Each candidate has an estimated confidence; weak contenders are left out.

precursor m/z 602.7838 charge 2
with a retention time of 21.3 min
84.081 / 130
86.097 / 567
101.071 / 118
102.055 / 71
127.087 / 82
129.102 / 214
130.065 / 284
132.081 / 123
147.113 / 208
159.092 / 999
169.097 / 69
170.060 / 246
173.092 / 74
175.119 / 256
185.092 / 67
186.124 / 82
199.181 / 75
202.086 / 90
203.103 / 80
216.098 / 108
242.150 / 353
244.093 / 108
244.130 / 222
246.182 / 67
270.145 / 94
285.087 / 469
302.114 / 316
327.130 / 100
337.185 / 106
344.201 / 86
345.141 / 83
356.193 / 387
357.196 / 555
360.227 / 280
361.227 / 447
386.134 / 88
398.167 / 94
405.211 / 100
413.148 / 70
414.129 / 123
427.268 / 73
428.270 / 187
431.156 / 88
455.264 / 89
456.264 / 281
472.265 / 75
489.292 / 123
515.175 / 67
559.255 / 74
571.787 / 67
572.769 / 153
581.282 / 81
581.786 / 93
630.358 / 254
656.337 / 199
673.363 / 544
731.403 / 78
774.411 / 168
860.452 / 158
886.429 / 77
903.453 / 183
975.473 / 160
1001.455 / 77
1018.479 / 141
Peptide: WDETPK(+43.01)TER - fairly high, 90%
Modifications: carbamylation on K6; Explained intensity: 29%; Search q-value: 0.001; Source protein: Splicing factor 3B subunit 1 (SF3B1, O75533); Protein positions: 293-301; Neutral mass: 1203.553 Da
Fragment ions: y1 175.119; y3 405.211; y5 673.363; y5(2+) 337.185; y6 774.411; y7 903.453; y8 1018.479; b2 302.114; b3 431.156; y5-NH3 656.337; y7-NH3 886.429; y8-NH3 1001.455; b3-H2O 413.148; Imm-E 102.055; Imm-W 159.092

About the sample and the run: Source species: Homo sapiens. RNA pull-down with streptavidin magnetic beads; eluted proteins were run on SDS-PAGE and Coomassie stained, then in-gel digested with trypsin and desalted on C18; analysed by nanoLC-MS/MS (60 min gradient, C18) on a Q Exactive HF-X with DDA in positive mode. Digested with trypsin. Note that fragmentation was by HCD.